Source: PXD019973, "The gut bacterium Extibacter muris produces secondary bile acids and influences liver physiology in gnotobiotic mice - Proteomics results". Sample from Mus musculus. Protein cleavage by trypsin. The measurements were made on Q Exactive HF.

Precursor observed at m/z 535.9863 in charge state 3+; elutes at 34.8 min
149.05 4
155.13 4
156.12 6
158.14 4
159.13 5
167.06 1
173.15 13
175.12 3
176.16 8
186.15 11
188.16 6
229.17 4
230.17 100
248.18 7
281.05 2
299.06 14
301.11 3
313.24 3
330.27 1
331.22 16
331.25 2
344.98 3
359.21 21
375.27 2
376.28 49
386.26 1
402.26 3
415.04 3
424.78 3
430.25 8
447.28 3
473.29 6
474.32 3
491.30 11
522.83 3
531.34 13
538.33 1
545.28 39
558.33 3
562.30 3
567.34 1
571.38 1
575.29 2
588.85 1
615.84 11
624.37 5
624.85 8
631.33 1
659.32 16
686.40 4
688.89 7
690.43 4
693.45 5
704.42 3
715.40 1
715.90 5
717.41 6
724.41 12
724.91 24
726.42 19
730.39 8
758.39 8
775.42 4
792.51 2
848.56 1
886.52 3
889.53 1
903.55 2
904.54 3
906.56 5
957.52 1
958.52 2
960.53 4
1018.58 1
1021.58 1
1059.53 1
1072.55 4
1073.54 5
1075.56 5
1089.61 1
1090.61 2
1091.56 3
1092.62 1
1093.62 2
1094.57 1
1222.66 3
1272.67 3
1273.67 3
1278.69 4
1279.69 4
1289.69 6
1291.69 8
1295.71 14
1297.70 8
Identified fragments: 376.28 -> y1 +K[+229.1629], 491.30 -> y2 +D, 848.56 -> y3 +K[+229.1629], 424.78 -> y3++, 474.32 -> y4++ +V, 531.34 -> y5++ +N, 588.85 -> y6++ +D, 624.37 -> y7++ +A, 359.21 -> b1 +[+229.1629]-E, 430.25 -> b2 +A, 545.28 -> b3 +D, 659.32 -> b4 +N, 758.39 -> b5 +V, 558.33 -> b6++ +K[+229.1629], 615.84 -> b7++ +D, 473.29 -> y2-H2O, 522.83 -> y5-NH3++, 331.22 -> a1, 402.26 -> a2, 631.33 -> a4, 730.39 -> a5, 301.11 -> int. ADN, 571.38 -> int. NVK[+229.1629], 686.40 -> int. DNVK[+229.1629], 230.17 -> whole tag
Candidate: [+229.1629]-EADNVK[+229.1629]DK[+229.1629]
Reliability: 99%
Molecular formula: C61[13C]12H123N14[15N]3O22 | Monoisotopic mass: 1604.9342 Da | Intensity explained: 51% | Bond coverage: 7 of 7 | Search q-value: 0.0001 | Protein: Protein canopy homolog 2 (Cnpy2, Q9QXT0) | Protein positions: 155-162 | Taxon: Mus musculus | Measured neutral mass: 1604.937 Da | Order taken from the database: none